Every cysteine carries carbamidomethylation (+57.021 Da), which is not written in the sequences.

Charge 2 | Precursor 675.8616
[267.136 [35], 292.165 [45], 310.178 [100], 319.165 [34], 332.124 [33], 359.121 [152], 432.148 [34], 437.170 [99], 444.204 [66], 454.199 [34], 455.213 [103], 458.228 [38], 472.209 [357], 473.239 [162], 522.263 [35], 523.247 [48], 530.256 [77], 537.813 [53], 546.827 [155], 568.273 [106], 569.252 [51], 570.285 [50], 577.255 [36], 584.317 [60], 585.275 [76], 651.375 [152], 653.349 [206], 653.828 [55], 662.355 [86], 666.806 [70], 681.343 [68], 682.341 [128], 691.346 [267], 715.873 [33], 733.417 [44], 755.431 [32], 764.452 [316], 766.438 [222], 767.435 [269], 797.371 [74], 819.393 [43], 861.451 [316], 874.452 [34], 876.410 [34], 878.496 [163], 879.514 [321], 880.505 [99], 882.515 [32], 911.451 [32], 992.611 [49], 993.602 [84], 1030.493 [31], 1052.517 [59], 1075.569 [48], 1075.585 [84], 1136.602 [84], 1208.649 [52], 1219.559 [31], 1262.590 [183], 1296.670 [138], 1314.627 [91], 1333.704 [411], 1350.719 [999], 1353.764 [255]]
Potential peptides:
#1 DNELLIYK[hydroxyisobutyryl]EK [likely, 75%]
#2 DNELLIYKEK[hydroxyisobutyryl] [unlikely, 10%]
Protein: Serum amyloid P-component (Apcs, P12246); Protein's organism: Mus musculus; Neutral mass: 1349.709 Da
Fragment ions for the first candidate: y4 653.35, y5 766.44, y6 879.51, y7 992.61, b3 359.12, b4 472.21, b7 861.45, b8 1075.57, b4-H2O 454.20, b6-NH3 681.34, p 1350.72

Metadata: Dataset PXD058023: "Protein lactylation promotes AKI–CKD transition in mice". Derived from Mus musculus. Recorded for this sample: material: kidney. Digestion enzyme: trypsin. Tandem mass spectra were obtained on timsTOF Pro. The peak lists were processed by MaxQuant, which moves fragments of known charge to their 1+ m/z.